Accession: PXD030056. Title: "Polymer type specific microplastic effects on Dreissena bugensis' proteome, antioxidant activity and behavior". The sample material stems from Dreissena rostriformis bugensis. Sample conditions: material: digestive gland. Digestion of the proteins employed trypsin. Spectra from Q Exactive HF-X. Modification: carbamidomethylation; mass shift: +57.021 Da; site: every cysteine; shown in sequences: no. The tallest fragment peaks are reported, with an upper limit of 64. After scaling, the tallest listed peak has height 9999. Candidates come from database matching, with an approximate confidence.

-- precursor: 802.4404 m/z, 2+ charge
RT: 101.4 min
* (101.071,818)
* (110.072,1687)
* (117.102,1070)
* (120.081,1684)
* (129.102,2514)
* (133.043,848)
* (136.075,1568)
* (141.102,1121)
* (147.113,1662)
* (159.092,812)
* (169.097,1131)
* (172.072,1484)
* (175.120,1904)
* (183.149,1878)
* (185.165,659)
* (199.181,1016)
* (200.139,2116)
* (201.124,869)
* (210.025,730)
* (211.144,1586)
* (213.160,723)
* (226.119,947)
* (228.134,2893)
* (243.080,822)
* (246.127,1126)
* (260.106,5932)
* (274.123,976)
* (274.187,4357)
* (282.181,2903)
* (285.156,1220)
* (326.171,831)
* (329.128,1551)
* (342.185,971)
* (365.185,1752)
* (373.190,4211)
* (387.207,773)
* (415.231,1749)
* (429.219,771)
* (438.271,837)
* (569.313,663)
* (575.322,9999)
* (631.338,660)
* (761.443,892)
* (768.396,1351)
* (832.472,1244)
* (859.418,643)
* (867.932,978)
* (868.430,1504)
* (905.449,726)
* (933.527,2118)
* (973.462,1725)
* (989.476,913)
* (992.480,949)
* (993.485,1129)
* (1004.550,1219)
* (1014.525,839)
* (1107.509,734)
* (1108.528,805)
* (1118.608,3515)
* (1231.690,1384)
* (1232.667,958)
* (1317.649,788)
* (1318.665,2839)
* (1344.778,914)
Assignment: VCLINATATGTEILK
Confidence: 99%
Theoretical neutral mass: 1602.8651 Da
Residues whose order the peaks leave open: V1-C2, N5-A6, T9-L14
Ions assigned: y(1)-H2O+ at 129.102; C(cam) immonium at 133.043; y(1)+ at 147.113; b(2)+ at 260.106; b(3)+ at 373.190; int CLI at 387.207; y(7)+ at 761.443; y(8)+ at 832.472; y(9)+ at 933.527; y(11)+ at 1118.608; y(12)+ at 1231.690; y(13)+ at 1344.778